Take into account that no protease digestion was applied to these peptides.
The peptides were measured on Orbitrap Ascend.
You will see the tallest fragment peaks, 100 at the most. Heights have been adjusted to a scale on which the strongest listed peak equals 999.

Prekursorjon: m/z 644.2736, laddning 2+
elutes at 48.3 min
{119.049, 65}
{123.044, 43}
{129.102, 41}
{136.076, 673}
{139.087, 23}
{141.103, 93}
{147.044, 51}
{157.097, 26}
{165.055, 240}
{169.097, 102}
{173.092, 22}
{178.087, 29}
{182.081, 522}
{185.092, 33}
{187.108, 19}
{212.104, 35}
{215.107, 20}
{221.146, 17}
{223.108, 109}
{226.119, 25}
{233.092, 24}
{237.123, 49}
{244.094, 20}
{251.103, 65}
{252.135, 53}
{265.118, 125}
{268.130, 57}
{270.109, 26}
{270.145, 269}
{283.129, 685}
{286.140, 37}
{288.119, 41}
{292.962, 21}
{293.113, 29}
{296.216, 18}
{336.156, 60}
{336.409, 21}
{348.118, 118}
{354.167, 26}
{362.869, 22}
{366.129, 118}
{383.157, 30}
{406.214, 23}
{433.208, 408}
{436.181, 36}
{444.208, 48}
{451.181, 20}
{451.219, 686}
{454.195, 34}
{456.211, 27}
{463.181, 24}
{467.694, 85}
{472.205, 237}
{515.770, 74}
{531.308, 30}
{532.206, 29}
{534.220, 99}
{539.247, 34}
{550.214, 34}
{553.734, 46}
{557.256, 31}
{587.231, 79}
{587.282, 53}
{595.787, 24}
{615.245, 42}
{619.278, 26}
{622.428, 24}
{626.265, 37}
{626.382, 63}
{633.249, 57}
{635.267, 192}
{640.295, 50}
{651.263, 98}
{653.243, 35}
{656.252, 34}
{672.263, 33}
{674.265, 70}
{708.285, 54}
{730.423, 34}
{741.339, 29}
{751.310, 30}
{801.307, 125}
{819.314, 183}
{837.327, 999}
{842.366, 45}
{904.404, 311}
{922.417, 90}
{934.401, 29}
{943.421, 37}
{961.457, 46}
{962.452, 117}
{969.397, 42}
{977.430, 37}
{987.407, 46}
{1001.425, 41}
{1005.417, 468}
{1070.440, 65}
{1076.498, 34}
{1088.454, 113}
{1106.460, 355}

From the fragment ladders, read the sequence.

Taking the precursor at m/z 644.2736 with its charge of 2+, we get a neutral mass of 1286.533 Da.

y ions: C-terminus first, starting mass water plus a proton (19.018):
y1 182.081: +163.063 = Y
y2 283.129: +101.048 = T
y3 354.167: +71.038 = A
y4 451.219: +97.052 = P
y ion 922.417: +471.198 = a gap that this step does not resolve
Step from the final y ion to the whole peptide (MH+): 365.12 = a gap that this step does not resolve

The b series is read from the N-terminus and starts from a proton (1.007):
b2 251.103: +250.096 = tentatively C + F, or S + Y, order unknown
b3 366.129: +115.026 = D
b4 463.181: +97.052 = P
b5 550.214: +87.033 = S
b6 651.263: +101.049 = T
b7 708.285: +57.022 = G
b8 837.327: +129.042 = E
b10 1005.417: +168.090 = tentatively A + P, order unknown
b11 1106.460: +101.043 = T
Step from the last b ion to MH+ less water: 163.07 = Y

Combined: [250.096 Da]DPSTGEPATY. These steps give only the mass of each gap.

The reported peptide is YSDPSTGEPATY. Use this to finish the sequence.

YS weighs 250.095, for the gap of 250.096.
Whole peptide: calculated 1286.530 Da, measured 1286.533.

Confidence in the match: 99%
Peak assignments: 182.081 is y1, 283.129 is y2, 354.167 is y3, 451.219 is y4, 922.417 is y9, 251.103 is b2, 366.129 is b3, 463.181 is b4, 550.214 is b5, 651.263 is b6, 708.285 is b7, 837.327 is b8, 1005.417 is b10, 1106.460 is b11, 265.118 is y2-H2O, 336.156 is y3-H2O, 433.208 is y4-H2O, 619.278 is y6-H2O, 904.404 is y9-H2O, 233.092 is b2-H2O, 348.118 is b3-H2O, 532.206 is b5-H2O, 633.249 is b6-H2O, 819.314 is b8-H2O, 987.407 is b10-H2O, 1088.454 is b11-H2O, 223.108 is a2, 635.267 is parent-H2O^2+, 141.103 is internal-PA-CO, 157.097 is internal-PS-CO, 169.097 is internal-PA, 173.092 is internal-AT, 185.092 is internal-PS, 252.135 is internal-PAT-H2O, 268.130 is internal-PST-H2O, 270.109 is internal-TGE-H2O, 270.145 is internal-PAT, 286.140 is internal-PST, 288.119 is internal-TGE, 472.205 is internal-PSTGE, 136.076 is Imm-Y